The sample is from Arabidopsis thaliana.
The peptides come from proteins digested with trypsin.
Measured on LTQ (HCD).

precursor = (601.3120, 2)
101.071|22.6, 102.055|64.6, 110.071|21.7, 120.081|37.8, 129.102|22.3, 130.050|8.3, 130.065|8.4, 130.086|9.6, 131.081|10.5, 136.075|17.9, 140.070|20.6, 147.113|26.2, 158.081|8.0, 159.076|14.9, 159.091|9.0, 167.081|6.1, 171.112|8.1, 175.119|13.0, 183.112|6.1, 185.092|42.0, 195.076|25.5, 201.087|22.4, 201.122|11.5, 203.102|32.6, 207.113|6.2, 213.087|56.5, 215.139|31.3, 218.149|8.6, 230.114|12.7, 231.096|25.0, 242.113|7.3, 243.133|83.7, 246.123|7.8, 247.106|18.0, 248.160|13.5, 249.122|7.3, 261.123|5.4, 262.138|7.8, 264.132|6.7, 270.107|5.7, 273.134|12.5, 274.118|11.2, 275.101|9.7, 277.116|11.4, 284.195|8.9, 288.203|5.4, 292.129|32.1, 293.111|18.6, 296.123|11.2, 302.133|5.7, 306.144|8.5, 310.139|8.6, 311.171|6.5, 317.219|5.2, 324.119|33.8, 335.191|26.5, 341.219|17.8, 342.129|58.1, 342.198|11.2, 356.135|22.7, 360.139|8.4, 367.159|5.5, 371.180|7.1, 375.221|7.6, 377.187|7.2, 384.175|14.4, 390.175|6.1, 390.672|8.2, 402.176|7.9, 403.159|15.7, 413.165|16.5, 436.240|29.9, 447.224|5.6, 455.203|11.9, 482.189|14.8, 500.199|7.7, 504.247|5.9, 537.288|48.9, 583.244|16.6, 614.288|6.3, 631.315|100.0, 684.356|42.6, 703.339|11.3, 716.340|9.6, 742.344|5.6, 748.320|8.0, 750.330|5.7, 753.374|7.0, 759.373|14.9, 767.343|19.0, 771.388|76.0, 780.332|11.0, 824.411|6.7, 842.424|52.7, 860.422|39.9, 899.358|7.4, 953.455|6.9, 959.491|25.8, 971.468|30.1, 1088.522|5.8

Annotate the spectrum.
  175.119 y1+
  631.315 y6+
  759.373 y7+
  860.422 y8+
  959.491 y9+
  1088.522 y10+
  243.133 b2+
  342.198 b3+
  614.288 y6-NH3+
  742.344 y7-NH3+
  371.180 y7-H2O++
  215.139 a2+
  101.071 immonium Q
  102.055 immonium E

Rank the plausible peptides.
- IEVTQPNGSTR (near certain, 99%)
Probably co-isolated: ETEASFTTSTK [z=2] - y1+ 147.113, b2+ 231.096, y2+ 248.160, y3+ 335.191, b3+ 360.139, y4+ 436.240, y5+ 537.288, y6+ 684.356, y7+ 771.388, y8+ 842.424, y9+ 971.468